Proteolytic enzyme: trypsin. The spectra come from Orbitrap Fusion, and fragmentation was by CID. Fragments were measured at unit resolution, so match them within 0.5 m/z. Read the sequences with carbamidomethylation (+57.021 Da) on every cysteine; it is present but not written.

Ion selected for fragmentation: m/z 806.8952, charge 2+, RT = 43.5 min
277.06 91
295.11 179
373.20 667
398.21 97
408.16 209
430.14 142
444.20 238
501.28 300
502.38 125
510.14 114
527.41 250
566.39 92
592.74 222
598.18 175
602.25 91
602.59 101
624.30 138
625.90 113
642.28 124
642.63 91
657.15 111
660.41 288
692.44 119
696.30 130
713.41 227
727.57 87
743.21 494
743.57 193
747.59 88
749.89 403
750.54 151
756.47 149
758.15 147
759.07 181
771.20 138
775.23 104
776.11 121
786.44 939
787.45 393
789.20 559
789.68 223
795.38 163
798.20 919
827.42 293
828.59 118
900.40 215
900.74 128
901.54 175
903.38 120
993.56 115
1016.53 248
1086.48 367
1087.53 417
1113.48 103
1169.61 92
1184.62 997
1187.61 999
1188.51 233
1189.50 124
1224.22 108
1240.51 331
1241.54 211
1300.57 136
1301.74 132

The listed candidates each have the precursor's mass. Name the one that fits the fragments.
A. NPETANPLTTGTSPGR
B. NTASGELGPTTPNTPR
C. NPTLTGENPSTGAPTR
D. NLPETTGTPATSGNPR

Choice C, NPTLTGENPSTGAPTR. Matches among the b and y ions: 2 for A, 6 for B, 15 for C and 3 for D.

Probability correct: 99%
Identified fragments: b3-H2O 295.11; y3 373.20; a4 398.21; b4-H2O 408.16; y4 444.20; y5 501.28; y5 iso1 502.38; b5 527.41; b6-H2O 566.39; y6 602.25; b7-NH3 696.30; b7 713.41; y15(2+) 749.89; y8 786.44; y8 iso1 787.45; parent-H2O(2+) 798.20; b8 827.42; b8 iso1 828.59; y9 900.40; b10-H2O 993.56; y11 1086.48; b12 1169.61; y12 1187.61; y12 iso1 1188.51; b13 1240.51; b13 iso1 1241.54; y13 1300.57; y13 iso1 1301.74